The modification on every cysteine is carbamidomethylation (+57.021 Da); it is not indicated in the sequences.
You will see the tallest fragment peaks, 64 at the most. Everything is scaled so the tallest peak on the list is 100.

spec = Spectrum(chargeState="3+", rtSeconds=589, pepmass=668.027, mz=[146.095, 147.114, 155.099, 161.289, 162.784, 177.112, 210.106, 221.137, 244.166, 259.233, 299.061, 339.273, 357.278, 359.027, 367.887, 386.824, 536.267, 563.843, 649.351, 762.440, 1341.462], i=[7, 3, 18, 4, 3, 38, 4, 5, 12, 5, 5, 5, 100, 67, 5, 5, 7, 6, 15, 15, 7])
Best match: GVLEEILEEEVIIEYPK
Chance of being right: 90%
Other candidates: none
Modified residues: none; Elemental formula: C92H148N18O31; Backbone bonds with an ion: 5 of 16; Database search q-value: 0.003; From protein: Arginine--tRNA ligase (argS, A0ABD6QYG8); Position in protein: 7-23; Residues the ladder does not order: G1-V11, E14-Y15
Interpreted peaks: 147.11: y1+, 244.17: y2+, 536.27: y4+, 649.35: y5+, 762.44: y6+

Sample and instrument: Conditions of this sample: organism: Helicobacter pylori. Protein cleavage by trypsin.